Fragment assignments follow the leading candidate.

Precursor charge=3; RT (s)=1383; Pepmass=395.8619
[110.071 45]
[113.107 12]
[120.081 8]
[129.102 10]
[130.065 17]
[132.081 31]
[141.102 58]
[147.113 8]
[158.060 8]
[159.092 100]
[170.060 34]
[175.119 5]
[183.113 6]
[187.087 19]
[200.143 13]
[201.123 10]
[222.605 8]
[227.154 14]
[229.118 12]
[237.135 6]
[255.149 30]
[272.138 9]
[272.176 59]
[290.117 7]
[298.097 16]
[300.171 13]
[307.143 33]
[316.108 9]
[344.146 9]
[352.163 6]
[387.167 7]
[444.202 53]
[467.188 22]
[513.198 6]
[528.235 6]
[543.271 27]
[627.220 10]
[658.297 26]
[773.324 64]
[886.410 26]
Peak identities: 110.071 [H immonium]; 129.102 [y1-H2O]; 147.113 [y1]; 159.092 [W immonium]; 201.123 [int(LD-CO)]; 222.605 [y3++]; 229.118 [int(LD)]; 237.135 [int(VH)]; 272.138 [y4++]; 272.176 [a2]; 290.117 [y2-NH3]; 298.097 [int(HC(cam))]; 300.171 [b2]; 307.143 [y2]; 344.146 [int(LDD)]; 352.163 [int(DVH)]; 387.167 [y6++]; 444.202 [y3]; 467.188 [int(DDVH)]; 528.235 [y8-NH3++]; 543.271 [y4]; 658.297 [y5]; 773.324 [y6]; 886.410 [y7]
Top candidate: IWLDDVHC(cam)K - confident
Modified residues: carbamidomethylation on C8
Elemental formula: C53H80N14O15S
Monoisotopic mass: 1184.5648 Da
Bond coverage: 7 of 8
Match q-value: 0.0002
Observed mass: 1184.564 Da

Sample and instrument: Proteolytic enzyme: trypsin. Data acquired on Q Exactive.